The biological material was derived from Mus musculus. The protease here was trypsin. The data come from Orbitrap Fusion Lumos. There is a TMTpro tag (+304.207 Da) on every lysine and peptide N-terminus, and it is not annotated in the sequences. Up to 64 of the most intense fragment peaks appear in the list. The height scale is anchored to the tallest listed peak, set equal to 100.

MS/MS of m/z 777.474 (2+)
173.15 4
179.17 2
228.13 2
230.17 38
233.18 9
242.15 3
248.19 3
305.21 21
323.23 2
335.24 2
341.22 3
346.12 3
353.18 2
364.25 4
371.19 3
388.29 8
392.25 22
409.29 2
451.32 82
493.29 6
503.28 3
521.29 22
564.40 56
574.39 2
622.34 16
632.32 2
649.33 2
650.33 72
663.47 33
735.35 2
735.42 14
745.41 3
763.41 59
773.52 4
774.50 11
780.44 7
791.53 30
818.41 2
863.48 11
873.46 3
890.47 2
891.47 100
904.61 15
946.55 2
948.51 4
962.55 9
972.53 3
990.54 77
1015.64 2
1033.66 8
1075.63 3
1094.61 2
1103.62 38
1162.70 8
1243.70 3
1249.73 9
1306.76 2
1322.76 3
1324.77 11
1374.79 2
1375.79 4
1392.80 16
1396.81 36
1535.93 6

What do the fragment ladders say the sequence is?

With m/z 777.474 and charge 2+, the precursor has a neutral mass of 1552.933 Da.

From a start of water plus a proton (19.018), the y ions read from the C-terminal end:
y1 451.32: +432.30 = K(+304.21)
y2 564.40: +113.08 = L/I
y3 663.47: +99.07 = V
y4 791.53: +128.06 = Q
y5 904.61: +113.08 = L/I
y6 1033.66: +129.05 = E
y7 1162.70: +129.04 = E
Gap between the last y ion and the whole peptide (MH+): 391.24 = S with the terminal +304.21

b ions in order from the N-terminus, measured from a proton (1.007):
b1 392.25: +391.24 = S with the terminal +304.21
b2 521.29: +129.04 = E
b3 650.33: +129.04 = E
b4 763.41: +113.08 = L/I
b5 891.47: +128.06 = Q
b6 990.54: +99.07 = V
b7 1103.62: +113.08 = L/I
Interval from the last b ion to the full peptide (MH+ less H2O): 432.31 = K(+304.21)

It matches SEEIQVIK, which is 1552.932 Da by calculation. The mass differences alone cannot distinguish L from I.

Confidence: confident, 99%
Explained peaks: [(228.13, "QV internal"), (242.15, "IQ internal"), (305.21, "tag ion"), (341.22, "IQV internal"), (353.18, "EIQ-18 internal"), (364.25, "a1"), (371.19, "EIQ internal"), (392.25, "b1"), (451.32, "y1"), (493.29, "a2"), (503.28, "b2-18"), (521.29, "b2"), (564.40, "y2"), (622.34, "a3"), (632.32, "b3-18"), (650.33, "b3"), (663.47, "y3"), (735.42, "a4"), (745.41, "b4-18"), (763.41, "b4"), (773.52, "y4-18"), (774.50, "y4-17"), (791.53, "y4"), (863.48, "a5"), (873.46, "b5-18"), (891.47, "b5"), (904.61, "y5"), (962.55, "a6"), (972.53, "b6-18"), (990.54, "b6"), (1015.64, "y6-18"), (1033.66, "y6"), (1075.63, "a7"), (1103.62, "b7"), (1162.70, "y7")]